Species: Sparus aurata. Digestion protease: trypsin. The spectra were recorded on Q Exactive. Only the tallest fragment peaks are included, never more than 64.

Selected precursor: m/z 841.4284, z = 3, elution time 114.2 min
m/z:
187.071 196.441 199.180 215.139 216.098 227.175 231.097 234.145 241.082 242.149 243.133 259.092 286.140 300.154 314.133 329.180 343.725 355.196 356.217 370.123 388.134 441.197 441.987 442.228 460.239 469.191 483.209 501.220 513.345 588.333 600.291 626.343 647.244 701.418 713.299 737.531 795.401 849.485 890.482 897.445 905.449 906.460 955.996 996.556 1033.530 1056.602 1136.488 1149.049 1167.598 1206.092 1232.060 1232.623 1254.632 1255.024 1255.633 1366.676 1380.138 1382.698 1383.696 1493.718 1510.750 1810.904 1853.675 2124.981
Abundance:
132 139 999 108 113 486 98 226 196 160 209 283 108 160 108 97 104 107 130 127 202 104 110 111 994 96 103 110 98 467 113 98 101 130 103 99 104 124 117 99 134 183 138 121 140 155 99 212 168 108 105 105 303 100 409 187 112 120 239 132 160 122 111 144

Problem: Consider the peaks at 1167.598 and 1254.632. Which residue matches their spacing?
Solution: Observed 87.034, residue mass 87.032, matched to serine (S).

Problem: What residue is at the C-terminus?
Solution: Residue: lysine (K).

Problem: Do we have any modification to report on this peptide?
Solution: None.

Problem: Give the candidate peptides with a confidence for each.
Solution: ILEEEVGEIQQSGDFFIKPESK, firm, 99%

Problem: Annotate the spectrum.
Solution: 187.071: int GE | 199.180: a2 | 215.139: int LE-CO | 216.098: int QS | 227.175: b2 | 231.097: int EE-CO | 234.145: y2 | 241.082: int EE-H2O | 242.149: int IQ | 243.133: int LE | 259.092: int EE | 286.140: int EVG | 300.154: int GEI | 314.133: int PES | 355.196: int KPE | 356.217: b3 | 370.123: int EEE-H2O | 388.134: int EEE | 442.228: y4-H2O | 460.239: y4 | 501.220: int LEEE | 588.333: y5 | 701.418: y6 | 905.449: y16²⁺ | 1167.598: y10 | 1254.632: y11 | 1255.633: y11+i | 1382.698: y12 | 1493.718: y13-NH3 | 1510.750: y13